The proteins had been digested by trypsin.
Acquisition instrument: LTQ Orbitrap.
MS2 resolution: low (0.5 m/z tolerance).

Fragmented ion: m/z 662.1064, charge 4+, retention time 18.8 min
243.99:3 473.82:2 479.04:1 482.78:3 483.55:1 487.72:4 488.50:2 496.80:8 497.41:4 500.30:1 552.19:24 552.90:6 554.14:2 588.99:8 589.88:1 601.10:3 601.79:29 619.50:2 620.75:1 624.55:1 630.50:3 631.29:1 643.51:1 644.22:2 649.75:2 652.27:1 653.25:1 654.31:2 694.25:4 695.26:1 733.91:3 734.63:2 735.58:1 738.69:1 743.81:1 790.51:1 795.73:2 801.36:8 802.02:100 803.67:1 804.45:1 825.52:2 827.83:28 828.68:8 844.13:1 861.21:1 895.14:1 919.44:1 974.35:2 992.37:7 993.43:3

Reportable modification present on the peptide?
No, none to report.

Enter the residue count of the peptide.
The peptide has 26 residues.

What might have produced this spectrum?
DGAPTGATHAIPAVFSSPIRPDIVQK
Match probability: 99%

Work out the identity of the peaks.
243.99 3 b3
473.82 2 ?
479.04 1 ?
482.78 3 ?
483.55 1 ?
487.72 4 ?
488.50 2 ?
496.80 8 b11++
497.41 4 ?
500.30 1 ?
552.19 24 b7-H2O or y15+++
552.90 6 ?
554.14 2 ?
588.99 8 ?
589.88 1 ?
601.10 3 ?
601.79 29 ?
619.50 2 ?
620.75 1 ?
624.55 1 ?
630.50 3 b14++
631.29 1 ?
643.51 1 ?
644.22 2 ?
649.75 2 ?
652.27 1 ?
653.25 1 ?
654.31 2 ?
694.25 4 ?
695.26 1 ?
733.91 3 ?
734.63 2 ?
735.58 1 ?
738.69 1 ?
743.81 1 ?
790.51 1 ?
795.73 2 ?
801.36 8 ?
802.02 100 ?
803.67 1 ?
804.45 1 ?
825.52 2 ?
827.83 28 y15++ or b25-H2O+++
828.68 8 ?
844.13 1 ?
861.21 1 ?
895.14 1 ?
919.44 1 ?
974.35 2 ?
992.37 7 b11
993.43 3 b11 isotope